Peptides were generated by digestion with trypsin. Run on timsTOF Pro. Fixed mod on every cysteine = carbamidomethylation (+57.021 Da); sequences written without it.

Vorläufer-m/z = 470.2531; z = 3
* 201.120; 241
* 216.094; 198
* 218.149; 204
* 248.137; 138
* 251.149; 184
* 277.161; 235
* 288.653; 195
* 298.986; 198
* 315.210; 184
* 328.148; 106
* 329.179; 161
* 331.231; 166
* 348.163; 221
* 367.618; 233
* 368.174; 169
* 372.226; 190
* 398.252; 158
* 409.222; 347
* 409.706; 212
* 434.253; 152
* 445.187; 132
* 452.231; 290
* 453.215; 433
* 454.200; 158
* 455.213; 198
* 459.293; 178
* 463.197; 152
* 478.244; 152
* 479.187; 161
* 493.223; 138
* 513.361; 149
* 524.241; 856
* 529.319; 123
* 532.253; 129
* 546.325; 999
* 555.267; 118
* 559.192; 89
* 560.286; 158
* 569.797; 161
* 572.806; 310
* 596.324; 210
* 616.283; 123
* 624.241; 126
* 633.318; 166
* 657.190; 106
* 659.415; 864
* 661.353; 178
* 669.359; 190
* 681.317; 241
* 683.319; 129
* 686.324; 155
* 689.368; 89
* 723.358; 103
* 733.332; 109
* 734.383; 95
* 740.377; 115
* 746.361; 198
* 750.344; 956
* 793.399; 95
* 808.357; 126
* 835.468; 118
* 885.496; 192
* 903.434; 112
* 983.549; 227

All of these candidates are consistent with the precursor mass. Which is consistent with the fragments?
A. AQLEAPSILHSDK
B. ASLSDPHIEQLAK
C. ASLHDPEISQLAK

Candidate C, ASLHDPEISQLAK. Matched b and y ions per candidate: 1 for A, 4 for B and 10 for C.

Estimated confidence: near certain, 99%
Labelled peaks: y5 = 546.325 | b7 = 750.344 | y6 = 659.415 | b5 = 524.241 | b4 = 409.222 | y2-NH3 = 201.120 | y2 = 218.149 | int. DPEI = 455.213 | y8 = 885.496 | y12^2 = 669.359 | y4 = 459.293 | y3 = 331.231 | int. HDPE = 479.187 | y10-H2O^2 = 560.286 | y8-H2O^2 = 434.253